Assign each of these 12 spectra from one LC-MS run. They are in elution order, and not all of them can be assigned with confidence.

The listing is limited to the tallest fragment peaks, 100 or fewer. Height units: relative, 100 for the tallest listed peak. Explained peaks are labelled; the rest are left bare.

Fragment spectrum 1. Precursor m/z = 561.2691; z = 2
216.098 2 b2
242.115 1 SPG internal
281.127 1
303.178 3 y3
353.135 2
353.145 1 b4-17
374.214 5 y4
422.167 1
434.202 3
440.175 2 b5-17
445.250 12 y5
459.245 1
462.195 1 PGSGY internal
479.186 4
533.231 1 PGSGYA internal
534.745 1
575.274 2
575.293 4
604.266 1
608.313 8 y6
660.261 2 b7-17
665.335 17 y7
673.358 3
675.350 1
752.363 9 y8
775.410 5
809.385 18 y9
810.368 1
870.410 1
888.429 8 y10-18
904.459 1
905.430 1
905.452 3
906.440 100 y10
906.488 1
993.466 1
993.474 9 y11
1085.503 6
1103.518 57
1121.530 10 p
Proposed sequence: QSPGSGYAAAGR (prob. 99%)
Molecular formula: C46H72N16O17
Calculated mass: 1120.5261 Da
Backbone bonds with an ion: 9 of 11
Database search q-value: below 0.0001

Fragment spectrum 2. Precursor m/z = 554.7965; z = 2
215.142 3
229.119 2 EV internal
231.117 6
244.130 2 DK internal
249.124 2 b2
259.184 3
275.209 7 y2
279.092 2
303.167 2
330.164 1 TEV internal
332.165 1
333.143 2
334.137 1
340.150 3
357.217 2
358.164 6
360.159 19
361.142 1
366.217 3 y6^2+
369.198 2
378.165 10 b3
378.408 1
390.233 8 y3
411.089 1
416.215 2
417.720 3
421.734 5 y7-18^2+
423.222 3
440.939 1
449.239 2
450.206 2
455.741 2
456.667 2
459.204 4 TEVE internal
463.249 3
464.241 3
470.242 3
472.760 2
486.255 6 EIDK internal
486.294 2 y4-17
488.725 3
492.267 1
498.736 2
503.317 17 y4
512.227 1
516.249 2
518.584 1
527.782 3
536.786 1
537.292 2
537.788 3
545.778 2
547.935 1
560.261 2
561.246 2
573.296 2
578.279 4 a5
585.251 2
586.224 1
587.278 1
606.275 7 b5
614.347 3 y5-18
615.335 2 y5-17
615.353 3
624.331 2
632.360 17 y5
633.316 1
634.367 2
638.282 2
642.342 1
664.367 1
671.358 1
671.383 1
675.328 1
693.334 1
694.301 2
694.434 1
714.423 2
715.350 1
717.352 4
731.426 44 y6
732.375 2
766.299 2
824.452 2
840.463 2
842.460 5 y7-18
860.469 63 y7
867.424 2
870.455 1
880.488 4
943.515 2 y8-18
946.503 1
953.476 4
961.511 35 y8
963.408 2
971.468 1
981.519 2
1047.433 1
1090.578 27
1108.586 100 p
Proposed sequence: FTEVEIDKK (prob. 99%)
Molecular formula: C50H81N11O17
Calculated mass: 1107.5812 Da
Backbone bonds with an ion: 7 of 8
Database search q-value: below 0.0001

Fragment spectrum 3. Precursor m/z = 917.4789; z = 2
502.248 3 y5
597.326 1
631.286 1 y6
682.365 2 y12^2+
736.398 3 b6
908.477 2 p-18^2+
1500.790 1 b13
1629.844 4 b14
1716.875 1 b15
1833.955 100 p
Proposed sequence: LIEDHKPLEKEPAESV (prob. 90%)
Molecular formula: C81H132N20O28
Calculated mass: 1832.9520 Da
Backbone bonds with an ion: 7 of 15
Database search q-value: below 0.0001

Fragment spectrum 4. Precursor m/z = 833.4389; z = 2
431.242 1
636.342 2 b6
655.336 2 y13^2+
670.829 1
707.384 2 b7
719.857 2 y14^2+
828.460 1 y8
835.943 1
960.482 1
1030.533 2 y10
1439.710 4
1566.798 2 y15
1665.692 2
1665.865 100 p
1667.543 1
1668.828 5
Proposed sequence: VKEHAAAMIEGVPGTR (prob. 90%)
Molecular formula: C71H120N22O22S
Calculated mass: 1664.8668 Da
Backbone bonds with an ion: 6 of 15
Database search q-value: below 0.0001

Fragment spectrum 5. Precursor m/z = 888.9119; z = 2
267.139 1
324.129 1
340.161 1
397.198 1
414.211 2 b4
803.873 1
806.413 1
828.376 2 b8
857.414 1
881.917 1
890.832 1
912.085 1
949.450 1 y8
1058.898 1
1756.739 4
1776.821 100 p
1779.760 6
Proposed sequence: GNKNPESTPSWM[Oxidation]DVAK (prob. 60%)

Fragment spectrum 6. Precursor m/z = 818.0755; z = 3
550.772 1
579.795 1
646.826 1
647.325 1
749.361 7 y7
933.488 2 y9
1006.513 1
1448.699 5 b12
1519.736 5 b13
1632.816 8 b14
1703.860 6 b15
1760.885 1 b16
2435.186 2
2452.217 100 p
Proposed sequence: KIDREEESLGYQAIAGGFQGQR (prob. 90%)
Molecular formula: C105H166N32O36
Calculated mass: 2451.2142 Da
Backbone bonds with an ion: 5 of 21
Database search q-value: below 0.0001

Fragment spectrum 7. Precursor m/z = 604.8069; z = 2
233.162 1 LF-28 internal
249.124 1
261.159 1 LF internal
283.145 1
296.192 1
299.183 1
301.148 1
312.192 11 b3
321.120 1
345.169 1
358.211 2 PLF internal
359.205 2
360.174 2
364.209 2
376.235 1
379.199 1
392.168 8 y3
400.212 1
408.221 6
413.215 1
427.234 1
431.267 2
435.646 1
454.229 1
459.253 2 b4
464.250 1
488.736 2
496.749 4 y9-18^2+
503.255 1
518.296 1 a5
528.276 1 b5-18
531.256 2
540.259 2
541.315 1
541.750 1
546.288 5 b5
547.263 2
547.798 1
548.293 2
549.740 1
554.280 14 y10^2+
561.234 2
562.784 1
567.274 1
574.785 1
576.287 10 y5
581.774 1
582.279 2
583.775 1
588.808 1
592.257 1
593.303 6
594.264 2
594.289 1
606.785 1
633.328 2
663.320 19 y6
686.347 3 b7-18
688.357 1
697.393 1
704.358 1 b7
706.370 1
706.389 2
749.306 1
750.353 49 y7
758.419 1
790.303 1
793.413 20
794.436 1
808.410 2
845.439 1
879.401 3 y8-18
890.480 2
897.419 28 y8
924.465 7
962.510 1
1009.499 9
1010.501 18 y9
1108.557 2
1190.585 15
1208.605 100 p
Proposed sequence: TPLFSSALGC[Carbamidomethyl]R (prob. 99%)
Molecular formula: C52H85N15O16S
Calculated mass: 1207.6019 Da
Backbone bonds with an ion: 8 of 10
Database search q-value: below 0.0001

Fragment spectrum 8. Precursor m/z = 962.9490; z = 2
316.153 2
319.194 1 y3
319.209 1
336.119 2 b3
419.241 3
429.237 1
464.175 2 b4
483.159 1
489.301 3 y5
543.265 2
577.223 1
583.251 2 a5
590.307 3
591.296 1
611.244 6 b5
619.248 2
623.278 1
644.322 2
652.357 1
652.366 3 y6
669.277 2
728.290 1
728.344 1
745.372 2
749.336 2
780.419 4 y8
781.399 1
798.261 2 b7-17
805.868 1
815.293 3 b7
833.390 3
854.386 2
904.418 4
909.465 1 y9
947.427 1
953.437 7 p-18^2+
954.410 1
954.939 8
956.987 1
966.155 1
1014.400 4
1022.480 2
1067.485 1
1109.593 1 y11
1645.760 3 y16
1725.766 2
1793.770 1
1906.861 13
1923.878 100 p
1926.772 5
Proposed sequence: YDGQFGM[Oxidation]SLEGAYGIATK via the M+1 peak (prob. 90%)
Molecular formula: C85H126N20O29S
Calculated mass: 1922.8720 Da
Backbone bonds with an ion: 10 of 17

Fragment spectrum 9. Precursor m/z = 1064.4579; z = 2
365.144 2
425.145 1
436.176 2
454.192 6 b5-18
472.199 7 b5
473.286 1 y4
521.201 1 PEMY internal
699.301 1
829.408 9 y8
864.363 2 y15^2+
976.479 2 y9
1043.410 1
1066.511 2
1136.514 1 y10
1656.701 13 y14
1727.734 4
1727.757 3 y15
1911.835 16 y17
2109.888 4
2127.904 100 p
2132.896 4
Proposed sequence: ESPSAPEMYC[Carbamidomethyl]FPGSDAINR (prob. 90%)
Molecular formula: C90H134N24O32S2
Calculated mass: 2126.9037 Da
Backbone bonds with an ion: 7 of 18
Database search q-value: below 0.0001

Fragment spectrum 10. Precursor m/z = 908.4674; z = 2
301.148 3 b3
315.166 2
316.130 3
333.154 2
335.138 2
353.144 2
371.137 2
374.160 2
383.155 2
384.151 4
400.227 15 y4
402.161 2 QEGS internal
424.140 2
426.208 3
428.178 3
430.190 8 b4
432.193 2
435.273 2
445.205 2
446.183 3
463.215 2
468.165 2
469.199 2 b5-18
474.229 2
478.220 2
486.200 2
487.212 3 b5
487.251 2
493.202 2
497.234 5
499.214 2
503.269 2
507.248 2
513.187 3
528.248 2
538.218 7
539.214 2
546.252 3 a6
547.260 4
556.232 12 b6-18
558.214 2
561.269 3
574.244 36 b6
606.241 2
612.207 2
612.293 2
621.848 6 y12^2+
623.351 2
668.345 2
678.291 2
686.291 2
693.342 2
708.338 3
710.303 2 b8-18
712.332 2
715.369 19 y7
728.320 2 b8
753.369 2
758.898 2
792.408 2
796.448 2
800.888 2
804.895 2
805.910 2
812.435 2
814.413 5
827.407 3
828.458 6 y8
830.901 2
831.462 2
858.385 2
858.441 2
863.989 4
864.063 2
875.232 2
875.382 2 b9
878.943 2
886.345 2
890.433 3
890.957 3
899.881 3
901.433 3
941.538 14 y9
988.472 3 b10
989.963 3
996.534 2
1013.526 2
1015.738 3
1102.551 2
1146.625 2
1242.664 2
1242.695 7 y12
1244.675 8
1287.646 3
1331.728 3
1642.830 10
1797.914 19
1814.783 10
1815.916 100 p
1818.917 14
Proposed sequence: TAQEGSPGFIISLDGPAR (prob. 99%)
Molecular formula: C79H126N22O27
Calculated mass: 1814.9163 Da
Backbone bonds with an ion: 9 of 17
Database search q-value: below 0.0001

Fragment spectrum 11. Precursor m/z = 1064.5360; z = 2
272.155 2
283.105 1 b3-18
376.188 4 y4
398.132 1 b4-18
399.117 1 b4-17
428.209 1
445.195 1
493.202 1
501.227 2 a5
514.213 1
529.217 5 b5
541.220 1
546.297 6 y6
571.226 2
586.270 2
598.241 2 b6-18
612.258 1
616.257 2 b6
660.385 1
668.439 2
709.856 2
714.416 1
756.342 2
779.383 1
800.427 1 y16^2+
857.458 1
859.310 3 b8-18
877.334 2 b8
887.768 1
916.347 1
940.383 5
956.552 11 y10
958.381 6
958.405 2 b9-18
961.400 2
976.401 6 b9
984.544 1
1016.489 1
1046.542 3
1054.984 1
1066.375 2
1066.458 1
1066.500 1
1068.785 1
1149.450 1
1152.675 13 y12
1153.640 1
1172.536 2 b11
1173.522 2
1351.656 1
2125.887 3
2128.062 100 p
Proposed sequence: EGNDLSC[Carbamidomethyl]TVPVPLSLAVSGGR (prob. 90%)
Molecular formula: C89H150N26O32S
Calculated mass: 2127.0630 Da
Backbone bonds with an ion: 7 of 20
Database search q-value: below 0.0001

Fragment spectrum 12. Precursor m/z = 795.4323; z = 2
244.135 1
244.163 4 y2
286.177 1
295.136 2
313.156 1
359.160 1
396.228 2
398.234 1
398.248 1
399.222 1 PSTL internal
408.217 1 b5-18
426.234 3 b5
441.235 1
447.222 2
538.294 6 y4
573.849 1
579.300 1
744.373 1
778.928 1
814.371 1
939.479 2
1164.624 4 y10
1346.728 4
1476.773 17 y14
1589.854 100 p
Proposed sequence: LPGSAPSTLLDFFPK (prob. 90%)
Molecular formula: C76H116N16O21
Calculated mass: 1588.8501 Da
Backbone bonds with an ion: 4 of 14
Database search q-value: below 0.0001

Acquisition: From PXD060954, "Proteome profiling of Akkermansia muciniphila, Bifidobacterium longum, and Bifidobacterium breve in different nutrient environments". Taxonomy: Akkermansia muciniphila ATCC BAA-835. The study asks how glycans shape growth and protein expression of Akkermansia muciniphila, Bifidobacterium breve and Bifidobacterium longum in monoculture and pairwise co-culture. Cultures were grown anaerobically for 24 h in BHI base medium alone or with glucose + N-acetylglucosamine, mucin or arabinoxylan, with three biological replicates each, and analysed by label-free proteomics. Experimental condition: strain: ATCC BAA-835; treatment: monoculture; medium: BHI base medium; material: cell pellet; time: 24 h. The digestion used trypsin. Recorded on timsTOF Pro.